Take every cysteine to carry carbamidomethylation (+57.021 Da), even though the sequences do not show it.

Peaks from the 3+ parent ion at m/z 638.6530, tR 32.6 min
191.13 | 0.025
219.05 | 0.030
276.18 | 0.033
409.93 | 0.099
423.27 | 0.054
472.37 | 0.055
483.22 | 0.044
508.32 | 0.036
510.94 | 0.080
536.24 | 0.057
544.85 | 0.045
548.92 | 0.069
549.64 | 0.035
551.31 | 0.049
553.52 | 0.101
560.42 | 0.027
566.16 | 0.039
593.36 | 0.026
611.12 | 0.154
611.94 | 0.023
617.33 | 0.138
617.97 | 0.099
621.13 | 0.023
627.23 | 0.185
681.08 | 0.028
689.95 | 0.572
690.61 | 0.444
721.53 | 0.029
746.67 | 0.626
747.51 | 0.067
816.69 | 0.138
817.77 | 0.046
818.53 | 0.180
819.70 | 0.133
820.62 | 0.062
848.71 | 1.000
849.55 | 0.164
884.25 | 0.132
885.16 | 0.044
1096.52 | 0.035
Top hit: FAGM(+15.99)ISADRMPGLQFTR
Confidence: 99%
Error: +4.4 ppm
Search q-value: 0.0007
Neutral mass: 1912.937 Da
Residues whose order the peaks leave open: G3-I5, S6-A7, G12-L13, Q14-R17
Assigned peaks:
y4 551.31
y6 721.53
y7 818.53
y7^2+ 409.93
y9^2+ 553.52
y10^2+ 611.12
y12^2+ 689.95
y15^2+ 848.71
y16^2+ 884.25
b2 219.05
b5 536.24
b9^2+ 483.22
b10 1096.52
b10^2+ 548.92
a2 191.13
a5 508.32
y13^2+ or b14^2+ 746.67

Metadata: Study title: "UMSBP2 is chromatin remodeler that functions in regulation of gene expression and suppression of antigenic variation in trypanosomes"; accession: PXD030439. This one is from Trypanosoma brucei. Experimental condition: material: cell lysate; treatment: affinity pull-down with TbUMSBP2 bait; extract: high-salt eluate, SDS-PAGE gel band, tryptic digest. Cleavage enzyme: trypsin. Measured on LTQ Orbitrap (CID). Fragments were measured at unit resolution, so match them within 0.5 m/z.